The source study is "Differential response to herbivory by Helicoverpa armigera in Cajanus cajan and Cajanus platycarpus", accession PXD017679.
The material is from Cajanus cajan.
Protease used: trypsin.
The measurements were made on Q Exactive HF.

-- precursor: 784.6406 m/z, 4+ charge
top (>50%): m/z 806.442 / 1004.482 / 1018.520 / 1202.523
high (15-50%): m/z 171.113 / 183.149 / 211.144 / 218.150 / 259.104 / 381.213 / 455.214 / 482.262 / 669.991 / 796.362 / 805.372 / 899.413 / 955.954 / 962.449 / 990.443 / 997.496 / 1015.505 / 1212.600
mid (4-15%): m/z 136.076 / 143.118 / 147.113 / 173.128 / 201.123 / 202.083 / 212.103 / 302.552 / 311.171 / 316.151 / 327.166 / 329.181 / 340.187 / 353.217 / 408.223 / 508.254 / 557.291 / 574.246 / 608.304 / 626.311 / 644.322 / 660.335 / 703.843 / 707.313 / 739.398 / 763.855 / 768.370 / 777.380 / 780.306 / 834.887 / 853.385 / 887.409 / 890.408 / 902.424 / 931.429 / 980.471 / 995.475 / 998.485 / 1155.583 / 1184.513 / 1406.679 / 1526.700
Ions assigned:
136.08: imm(Y)
143.12: a2
147.11: y1
171.11: b2
183.15: internal-IP-CO
201.12: y2-NH3
202.08: internal-SN
211.14: internal-IP
212.10: internal-PN
218.15: y2
259.10: internal-SNG
311.17: b4-H2O
316.15: internal-SLD
329.18: b4
340.19: internal-PLE
381.21: y3
455.21: internal-PLED
482.26: y4
557.29: b6
626.31: b7-H2O
644.32: b7
660.34: internal-PNLTYA
669.99: y18^3+
703.84: y13^2+
739.40: b8-H2O
768.37: y14-H2O^2+
777.38: y14^2+
806.44: y7
834.89: y15^2+
890.41: y16-H2O^2+
899.41: y16^2+
955.95: y17^2+
995.48: y18-H2O^2+
997.50: b11-H2O
998.49: b11-NH3
1004.48: y18^2+
1015.51: b11
1018.52: y9
1155.58: y10
1212.60: y11
1406.68: y13
Top hit: LGASLDSISNGIPLEDFGHGHPDPNLTYAK (0.99)
Molecular formula: C139H211N37O46
Theoretical neutral mass: 3134.5309 Da
Protein: phosphoglucomutase (alpha-D-glucose-1,6-bisphosphate-dependent) (KK1_007636, A0A151U6T2)
Protein positions: 303-332
Organism: Cajanus cajan
Stretches of unproven order: L1-G2, A3-S4, L5-D6, I8-G11, G18-H19, P22-D23, P24-L26